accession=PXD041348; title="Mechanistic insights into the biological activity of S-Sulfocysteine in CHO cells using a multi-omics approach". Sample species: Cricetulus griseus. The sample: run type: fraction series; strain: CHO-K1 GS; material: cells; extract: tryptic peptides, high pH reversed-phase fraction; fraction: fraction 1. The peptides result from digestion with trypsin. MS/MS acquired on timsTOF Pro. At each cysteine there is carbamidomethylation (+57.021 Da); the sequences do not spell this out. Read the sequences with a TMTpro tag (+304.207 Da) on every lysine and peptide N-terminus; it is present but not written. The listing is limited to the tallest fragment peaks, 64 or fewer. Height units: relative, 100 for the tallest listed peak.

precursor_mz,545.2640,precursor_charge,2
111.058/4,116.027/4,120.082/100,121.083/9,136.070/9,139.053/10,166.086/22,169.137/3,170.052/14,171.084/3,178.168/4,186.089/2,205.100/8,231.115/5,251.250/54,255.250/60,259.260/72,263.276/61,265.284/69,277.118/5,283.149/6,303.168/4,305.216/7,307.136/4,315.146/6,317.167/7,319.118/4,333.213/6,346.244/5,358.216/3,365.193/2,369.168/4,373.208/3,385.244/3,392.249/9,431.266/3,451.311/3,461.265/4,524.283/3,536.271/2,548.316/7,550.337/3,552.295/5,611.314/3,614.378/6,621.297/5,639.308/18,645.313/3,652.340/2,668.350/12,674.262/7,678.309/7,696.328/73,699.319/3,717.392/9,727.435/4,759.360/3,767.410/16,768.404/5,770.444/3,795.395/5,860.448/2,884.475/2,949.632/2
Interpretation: SCSGVEF
Estimated confidence: 95%
Explained intensity: 31% | Bond coverage: 5 of 6 | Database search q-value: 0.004 | Precursor neutral mass: 1088.513 Da | Specificity: one end was not made by the enzyme
Fragment ions:
111.058/4 none,116.027/4 none,120.082/100 imm F,121.083/9 none,136.070/9 none,139.053/10 none,166.086/22 y1+,169.137/3 none,170.052/14 none,171.084/3 none,178.168/4 none,186.089/2 none,205.100/8 none,231.115/5 none,251.250/54 none,255.250/60 none,259.260/72 none,263.276/61 none,265.284/69 none,277.118/5 y2-H2O+,283.149/6 none,303.168/4 none,305.216/7 whole tag,307.136/4 none,315.146/6 none,317.167/7 none,319.118/4 none,333.213/6 none,346.244/5 none,358.216/3 none,365.193/2 none,369.168/4 none,373.208/3 none,385.244/3 none,392.249/9 b1+,431.266/3 none,451.311/3 none,461.265/4 none,524.283/3 a2+,536.271/2 none,548.316/7 none,550.337/3 none,552.295/5 none,611.314/3 a3+,614.378/6 none,621.297/5 b3-H2O+,639.308/18 b3+,645.313/3 none,652.340/2 none,668.350/12 none,674.262/7 none,678.309/7 none,696.328/73 b4+,699.319/3 none,717.392/9 none,727.435/4 none,759.360/3 none,767.410/16 none,768.404/5 none,770.444/3 none,795.395/5 b5+,860.448/2 none,884.475/2 none,949.632/2 none